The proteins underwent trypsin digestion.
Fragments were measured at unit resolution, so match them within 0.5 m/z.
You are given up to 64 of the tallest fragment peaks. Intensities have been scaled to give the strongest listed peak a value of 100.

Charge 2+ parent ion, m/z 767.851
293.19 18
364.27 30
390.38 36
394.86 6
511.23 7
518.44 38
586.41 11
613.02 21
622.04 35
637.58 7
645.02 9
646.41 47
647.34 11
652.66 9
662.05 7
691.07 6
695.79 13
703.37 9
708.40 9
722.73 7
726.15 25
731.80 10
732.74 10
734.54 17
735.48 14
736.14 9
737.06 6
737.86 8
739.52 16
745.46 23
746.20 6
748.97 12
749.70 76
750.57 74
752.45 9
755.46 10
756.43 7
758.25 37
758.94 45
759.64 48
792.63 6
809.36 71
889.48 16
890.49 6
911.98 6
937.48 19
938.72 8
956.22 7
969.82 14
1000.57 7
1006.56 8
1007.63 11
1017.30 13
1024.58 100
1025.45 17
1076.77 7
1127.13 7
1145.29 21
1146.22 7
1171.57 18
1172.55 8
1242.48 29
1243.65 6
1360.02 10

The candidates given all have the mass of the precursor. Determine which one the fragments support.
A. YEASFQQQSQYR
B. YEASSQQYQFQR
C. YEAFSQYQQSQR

Choice C (YEAFSQYQQSQR). How many b and y ions does each candidate match? 9 for A, 6 for B and 17 for C.

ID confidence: firm, 99%
Annotation: 390.38: y(3); 518.44: y(4); 646.41: y(5); 809.36: y(6); 937.48: y(7); 1024.58: y(8); 1171.57: y(9); 586.41: y(9)^2; 1242.48: y(10); 622.04: y(10)^2; 293.19: b(2); 364.27: b(3); 511.23: b(4); 726.15: b(6); 889.48: b(7); 1017.30: b(8); 1006.56: y(8)-H2O; 613.02: y(10)-H2O^2; 708.40: b(6)-H2O; 1000.57: b(8)-NH3; 758.94: p-H2O^2; 647.34: y(5) iso1; 890.49: b(7) iso1; 1025.45: y(8) iso1; 1172.55: y(9) iso1; 1243.65: y(10) iso1